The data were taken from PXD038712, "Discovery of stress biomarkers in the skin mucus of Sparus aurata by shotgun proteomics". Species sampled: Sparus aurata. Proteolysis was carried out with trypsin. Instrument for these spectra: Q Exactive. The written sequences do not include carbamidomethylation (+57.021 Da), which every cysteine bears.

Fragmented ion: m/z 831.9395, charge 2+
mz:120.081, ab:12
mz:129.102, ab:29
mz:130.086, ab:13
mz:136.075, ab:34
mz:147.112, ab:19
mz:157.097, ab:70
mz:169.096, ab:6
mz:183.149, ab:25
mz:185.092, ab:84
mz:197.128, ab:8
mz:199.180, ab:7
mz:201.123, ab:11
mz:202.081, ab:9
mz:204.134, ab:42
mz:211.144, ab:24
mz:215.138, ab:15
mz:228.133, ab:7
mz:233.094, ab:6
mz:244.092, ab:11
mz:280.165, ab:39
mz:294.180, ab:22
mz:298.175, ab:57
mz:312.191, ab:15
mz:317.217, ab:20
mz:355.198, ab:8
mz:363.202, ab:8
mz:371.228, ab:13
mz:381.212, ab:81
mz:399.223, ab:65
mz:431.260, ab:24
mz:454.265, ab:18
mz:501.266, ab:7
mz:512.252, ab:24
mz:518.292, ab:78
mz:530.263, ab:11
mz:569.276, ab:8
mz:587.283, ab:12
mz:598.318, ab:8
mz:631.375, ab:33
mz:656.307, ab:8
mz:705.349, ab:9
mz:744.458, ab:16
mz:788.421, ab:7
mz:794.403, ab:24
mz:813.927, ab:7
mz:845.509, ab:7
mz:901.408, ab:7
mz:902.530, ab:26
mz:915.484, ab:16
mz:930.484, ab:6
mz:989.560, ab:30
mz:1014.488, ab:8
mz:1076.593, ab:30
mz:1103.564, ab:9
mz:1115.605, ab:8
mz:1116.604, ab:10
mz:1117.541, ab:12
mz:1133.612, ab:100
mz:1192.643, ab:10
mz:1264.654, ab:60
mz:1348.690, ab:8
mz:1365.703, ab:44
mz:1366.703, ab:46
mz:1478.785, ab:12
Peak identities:
mz,ion
147.112,y1
204.134,y2
317.217,y3
431.260,y4
518.292,y5
631.375,y6
744.458,y7
845.509,y8
902.530,y9
989.560,y10
1076.593,y11
1133.612,y12
1264.654,y13
1365.703,y14
1478.785,y15
788.421,y16(2+)
185.092,b2
298.175,b3
399.223,b4
530.263,b5
587.283,b6
129.102,y1-H2O
130.086,y1-NH3
501.266,y5-NH3
1115.605,y12-H2O
280.165,b3-H2O
381.212,b4-H2O
512.252,b5-H2O
569.276,b6-H2O
656.307,b7-H2O
901.408,b10-H2O
1014.488,b11-H2O
157.097,a2
371.228,a4
183.149,internal PL-CO
197.128,internal LT-H2O
201.123,internal IS
202.081,internal SN
211.144,internal PL
215.138,internal LT
228.133,internal NL
233.094,internal TM
294.180,internal PLT-H2O
312.191,internal PLT
1116.604,y12-H2O 13C
1366.703,y14 13C
Candidate: SPLTMGSSGTLISNLGK [99%]
Precursor error: -0.8 ppm
Explained intensity: 86%
Bond coverage: 16 of 16
From protein: Host cell factor 1 (hcfc1a, A0A671W569)
Residues: 653-669
Observed mass: 1661.864 Da
Likely also present: APASGPAELPPEYLTSPLSQQSQK (3+), giving b2 169.096, y6 705.349, b9 794.403, y8 915.484, y10 1103.564